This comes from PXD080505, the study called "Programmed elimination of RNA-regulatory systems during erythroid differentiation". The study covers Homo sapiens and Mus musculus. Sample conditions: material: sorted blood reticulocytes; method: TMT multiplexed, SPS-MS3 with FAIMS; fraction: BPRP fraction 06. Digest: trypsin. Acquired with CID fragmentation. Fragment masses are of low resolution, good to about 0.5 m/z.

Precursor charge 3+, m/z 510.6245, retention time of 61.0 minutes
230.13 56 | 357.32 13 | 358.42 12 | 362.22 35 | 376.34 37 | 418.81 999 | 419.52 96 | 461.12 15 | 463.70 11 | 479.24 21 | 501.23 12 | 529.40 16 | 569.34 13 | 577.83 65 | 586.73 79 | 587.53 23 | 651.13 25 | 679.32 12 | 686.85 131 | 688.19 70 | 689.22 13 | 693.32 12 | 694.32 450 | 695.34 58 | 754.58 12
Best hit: [TMT6plex]-YSVDIPLDK[TMT6plex] + a sodium ion in place of a proton (+21.982 Da) (site open)
Est. probability: 90%
Neutral mass: 1528.852 Da
Fragment annotation:
230.13 56 (?) | 357.32 13 (?) | 358.42 12 (?) | 362.22 35 (y4^2+) | 376.34 37 (y1) | 418.81 999 (y5^2+) | 419.52 96 (?) | 461.12 15 (?) | 463.70 11 (?) | 479.24 21 (?) | 501.23 12 (?) | 529.40 16 (?) | 569.34 13 (?) | 577.83 65 (b8^2+) | 586.73 79 (?) | 587.53 23 (?) | 651.13 25 (?) | 679.32 12 (?) | 686.85 131 (?) | 688.19 70 (?) | 689.22 13 (?) | 693.32 12 (?) | 694.32 450 (b4) | 695.34 58 (b4 isotope) | 754.58 12 (?)